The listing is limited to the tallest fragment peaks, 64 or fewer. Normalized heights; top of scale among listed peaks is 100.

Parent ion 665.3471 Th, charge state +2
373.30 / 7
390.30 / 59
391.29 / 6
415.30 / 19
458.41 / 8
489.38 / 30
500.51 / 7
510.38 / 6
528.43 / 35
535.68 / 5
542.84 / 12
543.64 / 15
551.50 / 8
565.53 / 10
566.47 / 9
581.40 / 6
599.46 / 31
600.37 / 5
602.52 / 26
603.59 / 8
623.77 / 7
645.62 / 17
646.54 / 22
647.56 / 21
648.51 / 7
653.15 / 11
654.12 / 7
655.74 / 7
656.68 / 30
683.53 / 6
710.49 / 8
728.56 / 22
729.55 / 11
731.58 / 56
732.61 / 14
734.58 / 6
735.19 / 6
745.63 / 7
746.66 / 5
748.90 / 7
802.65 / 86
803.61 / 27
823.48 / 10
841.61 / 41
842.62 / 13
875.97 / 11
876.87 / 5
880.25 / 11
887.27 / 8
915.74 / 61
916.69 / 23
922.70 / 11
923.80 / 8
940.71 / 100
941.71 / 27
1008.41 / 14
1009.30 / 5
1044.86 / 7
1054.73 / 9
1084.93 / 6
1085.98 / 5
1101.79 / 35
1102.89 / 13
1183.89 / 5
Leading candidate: DLGELAELVNEK
Match probability: 99%
Mods: none
Calculated monoisotopic mass: 1328.6824 Da
Explained intensity: 77%
Bonds covered: 10 of 11
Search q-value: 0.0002
Observed mass: 1328.680 Da
Ions assigned:
m/z 373.30: y3-NH3
m/z 390.30: y3
m/z 391.29: y3 M+1
m/z 415.30: b4
m/z 458.41: y8++
m/z 489.38: y4
m/z 500.51: a5
m/z 510.38: b5-H2O
m/z 528.43: b5
m/z 551.50: y10++
m/z 581.40: b6-H2O
m/z 599.46: b6
m/z 600.37: b6 M+1
m/z 602.52: y5
m/z 603.59: y5 M+1
m/z 656.68: prec-H2O++
m/z 710.49: b7-H2O
m/z 728.56: b7
m/z 729.55: b7 M+1
m/z 731.58: y6
m/z 732.61: y6 M+1
m/z 802.65: y7
m/z 803.61: y7 M+1
m/z 841.61: b8
m/z 842.62: b8 M+1
m/z 915.74: y8
m/z 916.69: y8 M+1
m/z 922.70: b9-H2O
m/z 923.80: b9-H2O M+1
m/z 940.71: b9
m/z 941.71: b9 M+1
m/z 1044.86: y9
m/z 1054.73: b10
m/z 1101.79: y10
m/z 1102.89: y10 M+1
m/z 1183.89: b11

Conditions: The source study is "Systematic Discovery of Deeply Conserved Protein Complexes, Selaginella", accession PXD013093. The biological material was derived from Selaginella moellendorffii. Cleaved with trypsin. The instrument was Orbitrap Fusion Lumos. Fragment tolerance: 0.5 m/z.